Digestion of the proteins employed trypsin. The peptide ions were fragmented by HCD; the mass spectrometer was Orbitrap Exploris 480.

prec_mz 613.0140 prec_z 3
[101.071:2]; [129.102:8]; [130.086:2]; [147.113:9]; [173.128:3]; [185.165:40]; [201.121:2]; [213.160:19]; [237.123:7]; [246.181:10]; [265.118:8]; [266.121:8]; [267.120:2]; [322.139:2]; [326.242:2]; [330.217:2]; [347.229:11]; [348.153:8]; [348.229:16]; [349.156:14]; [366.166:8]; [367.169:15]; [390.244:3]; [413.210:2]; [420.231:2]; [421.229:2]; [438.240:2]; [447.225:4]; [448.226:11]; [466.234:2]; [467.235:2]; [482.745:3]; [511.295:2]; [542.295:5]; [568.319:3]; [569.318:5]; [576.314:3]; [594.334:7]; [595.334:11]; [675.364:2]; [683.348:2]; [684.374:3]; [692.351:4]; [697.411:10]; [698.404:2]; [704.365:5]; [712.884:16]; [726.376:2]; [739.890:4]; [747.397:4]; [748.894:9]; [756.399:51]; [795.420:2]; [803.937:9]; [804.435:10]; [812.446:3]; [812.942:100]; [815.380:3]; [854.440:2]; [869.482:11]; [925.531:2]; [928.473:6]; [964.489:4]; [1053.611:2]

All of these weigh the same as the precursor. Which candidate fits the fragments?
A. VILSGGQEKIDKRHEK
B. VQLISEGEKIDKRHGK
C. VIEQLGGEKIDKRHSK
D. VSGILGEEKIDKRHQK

VILSGGQEKIDKRHEK, choice A.

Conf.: 0.99
Peaks accounted for:
812.942: y14²⁺
756.399: y13²⁺
185.165: a2
213.160: b2
712.884: y12²⁺
869.482: y15²⁺
697.411: y5
804.435: y14-NH3²⁺
803.937: y14-H2O²⁺
147.113: y1
129.102: y1-H2O
569.318: y4
542.295: y14³⁺
704.365: y12-NH3²⁺
747.397: y13-H2O²⁺
173.128: int. LS-CO
812.446: y6
684.374: y11²⁺
101.071: imm. Q
130.086: y1-NH3
925.531: y7
1053.611: y8
326.242: b3
201.121: int. LS
795.420: y6-NH3
675.364: y11-H2O²⁺
413.210: y3